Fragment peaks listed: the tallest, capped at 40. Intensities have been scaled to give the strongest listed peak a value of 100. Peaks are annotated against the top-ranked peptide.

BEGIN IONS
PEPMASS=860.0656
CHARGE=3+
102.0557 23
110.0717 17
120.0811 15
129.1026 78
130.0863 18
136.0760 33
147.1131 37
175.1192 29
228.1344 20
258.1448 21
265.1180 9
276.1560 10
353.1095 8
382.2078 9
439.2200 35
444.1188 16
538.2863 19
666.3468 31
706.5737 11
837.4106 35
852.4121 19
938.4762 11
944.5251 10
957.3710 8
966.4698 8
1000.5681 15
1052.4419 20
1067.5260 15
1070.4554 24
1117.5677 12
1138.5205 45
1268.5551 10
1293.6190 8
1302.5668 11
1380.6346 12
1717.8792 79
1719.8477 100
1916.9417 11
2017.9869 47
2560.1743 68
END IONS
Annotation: 147.1131 -> y1 +K, 276.1560 -> y2 +E, 439.2200 -> y3 +Y, 538.2863 -> y4 +V, 666.3468 -> y6 +GA, 852.4121 -> y7 +W, 966.4698 -> y8 +N, 1138.5205 -> y10 +GD, 1380.6346 -> y12 +LE, 1916.9417 -> y17, 2017.9869 -> y18 +T, 957.3710 -> b9, 1070.4554 -> b10 +L, 129.1026 -> y1-H2O, 130.0863 -> y1-NH3, 258.1448 -> y2-H2O, 444.1188 -> b4-H2O, 1052.4419 -> b10-H2O, 1293.6190 -> b12-H2O, 102.0557 -> a1, 228.1344 -> internal GAV, 110.0717 -> immonium H, 136.0760 -> immonium Y
Assignment: EDGC[Carbamidomethyl]VTSHALKLEGDNWGAVYEK
Confidence in the match: confident, 99%
Competing matches: none
Modifications: carbamidomethylation on C4 | Chemical formula: C111H168N30O39S | Precursor mass error: -2.2 ppm | Share of listed intensity explained: 56% | Bond coverage: 13 of 22 | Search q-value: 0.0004 | Organism: Trypanosoma brucei | Order taken from the database: E1-V5, S7-A9, L12-E13, G14-D15, G18-A19

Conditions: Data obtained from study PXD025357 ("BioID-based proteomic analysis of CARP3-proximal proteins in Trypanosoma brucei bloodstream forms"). The origin of the sample is Trypanosoma brucei. The proteins had been digested by trypsin. For these measurements the instrument was Q Exactive. Fragments with a clear isotope pattern were recalculated as singly charged ions.